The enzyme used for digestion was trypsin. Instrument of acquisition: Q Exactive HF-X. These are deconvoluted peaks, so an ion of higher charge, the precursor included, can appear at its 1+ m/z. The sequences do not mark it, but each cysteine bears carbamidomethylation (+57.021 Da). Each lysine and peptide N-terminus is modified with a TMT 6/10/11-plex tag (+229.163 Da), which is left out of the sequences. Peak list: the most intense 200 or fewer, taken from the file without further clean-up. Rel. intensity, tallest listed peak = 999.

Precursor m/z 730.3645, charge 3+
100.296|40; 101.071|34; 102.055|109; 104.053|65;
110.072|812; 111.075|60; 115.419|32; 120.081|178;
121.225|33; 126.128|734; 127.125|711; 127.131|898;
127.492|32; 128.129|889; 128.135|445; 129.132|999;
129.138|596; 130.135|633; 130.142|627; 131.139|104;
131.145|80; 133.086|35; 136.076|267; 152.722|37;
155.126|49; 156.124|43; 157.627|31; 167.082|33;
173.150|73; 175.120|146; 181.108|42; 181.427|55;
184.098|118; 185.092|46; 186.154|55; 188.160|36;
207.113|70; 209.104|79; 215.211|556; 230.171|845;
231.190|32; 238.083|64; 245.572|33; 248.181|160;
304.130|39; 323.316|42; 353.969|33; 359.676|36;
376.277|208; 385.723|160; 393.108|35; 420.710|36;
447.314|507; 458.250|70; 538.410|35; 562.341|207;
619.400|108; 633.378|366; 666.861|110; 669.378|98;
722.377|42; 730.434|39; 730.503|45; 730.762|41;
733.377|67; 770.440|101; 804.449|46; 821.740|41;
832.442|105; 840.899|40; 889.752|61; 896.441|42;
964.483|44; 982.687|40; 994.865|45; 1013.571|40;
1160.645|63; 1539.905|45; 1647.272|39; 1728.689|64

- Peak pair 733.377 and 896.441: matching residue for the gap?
  The residue mass of tyrosine (Y) is 163.063, which matches the gap of 163.064.

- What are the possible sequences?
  {"M[+15.9949]QVEYMSFSAHADAK": 0.99}

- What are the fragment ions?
  - 376.277: y1
- 447.314: y2
- 562.341: y3
- 633.378: y4
- 770.440: y5
- 385.723: y5^2
- 733.377: b4
- 896.441: b5
- 669.378: b4-64
- 832.442: b5-64
- 181.108: internal-AH-28
- 209.104: internal-AH
- 101.071: imm(Q)
- 102.055: imm(E)
- 104.053: imm(M)
- 110.072: imm(H)
- 120.081: imm(F)
- 136.076: imm(Y)
- 230.171: tag ion
- 126.128: reporter
- 127.125: reporter
- 127.131: reporter
- 128.129: reporter
- 128.135: reporter
- 129.132: reporter
- 129.138: reporter
- 130.135: reporter
- 130.142: reporter
- 131.139: reporter
- 131.145: reporter
- 111.075: imm(H) iso1

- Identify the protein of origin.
  Integrator complex subunit 11 (INTS11, Q5TA45), residues 382 to 396.